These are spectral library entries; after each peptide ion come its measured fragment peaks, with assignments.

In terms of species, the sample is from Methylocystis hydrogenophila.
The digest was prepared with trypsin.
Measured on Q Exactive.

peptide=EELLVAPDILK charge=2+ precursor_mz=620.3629
[86.097,1.000] [L/I immonium]
[102.056,0.107] [a1]
[110.072,0.083]
[120.081,0.429]
[129.102,0.153] [y1-H2O]
[136.076,0.067]
[143.118,0.070] [internal-VA-CO]
[147.113,0.081] [y1]
[171.113,0.065] [internal-VA]
[175.119,0.072]
[185.165,0.112]
[199.181,0.137] [internal-LL-CO]
[213.088,0.153] [internal-PD]
[215.140,0.075]
[227.176,0.106] [internal-LL]
[231.098,0.271] [a2]
[241.082,0.182] [b2-H2O]
[259.092,0.665] [b2]
[260.196,0.078] [y2]
[288.203,0.096]
[326.172,0.223] [internal-PDI]
[354.166,0.334] [b3-H2O]
[372.177,0.308] [b3]
[373.281,0.080] [y3]
[397.208,0.097] [internal-APDI]
[439.254,0.185] [internal-PDIL]
[453.270,0.059]
[467.249,0.090] [b4-H2O]
[485.261,0.085] [b4]
[510.289,0.071]
[585.361,0.469] [y5]
[602.325,0.101]
[609.361,0.077]
[656.398,0.639] [y6]
[682.375,0.079]
[686.350,0.090]
[755.465,0.766] [y7]
[801.429,0.066]
[868.549,0.308] [y8]
[981.639,0.153] [y9]
Confidence: 0.99

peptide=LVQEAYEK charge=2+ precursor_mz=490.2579
[69.274,0.030]
[70.066,0.085]
[72.081,0.346] [V immonium]
[84.045,0.067] [E-H2O immonium]
[84.081,0.042] [K-NH3 immonium]
[86.097,0.880] [L/I immonium]
[101.071,0.121] [Q immonium]
[115.087,0.079]
[129.102,0.061] [y1-H2O]
[130.086,0.048] [y1-NH3]
[136.076,0.108] [Y immonium]
[143.081,0.050]
[147.113,0.111] [y1]
[175.119,0.029]
[185.165,1.000] [a2]
[213.160,0.203] [b2]
[228.134,0.038] [internal-VQ]
[235.108,0.038] [internal-AY]
[258.108,0.064] [internal-QE]
[258.144,0.072] [y2-H2O]
[276.155,0.087] [y2]
[293.113,0.026] [internal-YE]
[312.118,0.031]
[329.145,0.054] [internal-QEA]
[341.219,0.031] [b3]
[375.176,0.123] [y6-H2O^2]
[439.218,0.112] [y3]
[447.188,0.033]
[475.181,0.029]
[510.256,0.148] [y4]
[576.300,0.046]
[603.242,0.031]
[621.283,0.042] [y5-H2O]
[639.299,0.147] [y5]
[723.365,0.039]
[749.345,0.089] [y6-H2O]
[750.332,0.280] [y6-NH3]
[767.357,0.416] [y6]
[838.388,0.036]
[866.421,0.128] [y7]
Confidence: 0.99

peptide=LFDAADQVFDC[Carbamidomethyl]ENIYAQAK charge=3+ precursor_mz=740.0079
[175.119,0.229]
[200.140,0.136] [y2-H2O]
[202.082,0.497]
[218.150,0.245] [y2]
[233.165,0.330] [a2]
[244.093,0.178] [internal-DQ]
[258.108,0.116] [internal-DAA]
[261.160,0.123] [b2]
[263.102,0.196] [internal-FD]
[290.081,0.108] [internal-C[Carbamidomethyl]E]
[315.130,0.107] [internal-ADQ]
[329.182,0.120] [y3-NH3]
[346.208,0.199] [y3]
[363.166,0.105] [internal-YAQ]
[376.187,0.238] [b3]
[404.120,0.102] [internal-C[Carbamidomethyl]EN]
[417.246,0.463] [y4]
[447.225,0.116] [b4]
[518.261,0.125] [b5]
[580.309,1.000] [y5]
[633.292,0.136] [b6]
[693.393,0.293] [y6]
[721.483,0.110]
[722.462,0.200]
[759.416,0.161]
[760.419,0.248]
[761.337,0.222]
[807.435,0.451] [y7]
[842.396,0.111] [b8-H2O]
[860.415,0.293] [b8]
[890.455,0.140]
[891.459,0.268]
[936.474,0.257] [y8]
[962.493,0.172]
[1076.536,0.243]
[1096.511,0.222] [y9]
[1176.583,0.097]
[1177.588,0.437]
[1211.536,0.339] [y10]
[1358.602,0.262] [y11]
Confidence: 0.99

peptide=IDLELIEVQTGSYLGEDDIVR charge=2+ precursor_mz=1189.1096
[175.119,0.183] [y1]
[229.118,0.161] [b2]
[243.134,0.249] [internal-LE]
[342.202,0.237] [b3]
[356.218,0.268] [internal-LEL]
[358.161,0.338] [internal-DLE]
[387.271,0.171] [y3]
[453.235,0.165] [b4-H2O]
[471.245,1.000] [b4]
[502.299,0.182] [y4]
[556.334,0.160] [a5]
[566.319,0.118] [b5-H2O]
[584.330,0.820] [b5]
[617.325,0.125] [y5]
[697.415,0.266] [b6]
[713.372,0.366]
[803.389,0.509] [y7]
[812.440,0.264]
[826.456,0.255] [b7]
[916.474,0.291] [y8]
[1079.535,0.200] [y9]
[1166.567,0.213] [y10]
[1203.578,0.187]
[1204.585,0.347]
[1223.590,0.767] [y11]
[1292.608,0.130]
[1324.638,0.792] [y12]
[1434.685,0.151] [y13-H2O]
[1435.674,0.357] [y13-NH3]
[1452.697,0.855] [y13]
[1520.715,0.211]
[1525.717,0.153]
[1526.716,0.177]
[1551.766,0.690] [y14]
[1662.801,0.136] [y15-H2O]
[1663.798,0.158] [y15-H2O isotope]
[1680.811,0.887] [y15]
[1763.823,0.238]
[1793.894,0.355] [y16]
[1864.873,0.234]
Confidence: 0.99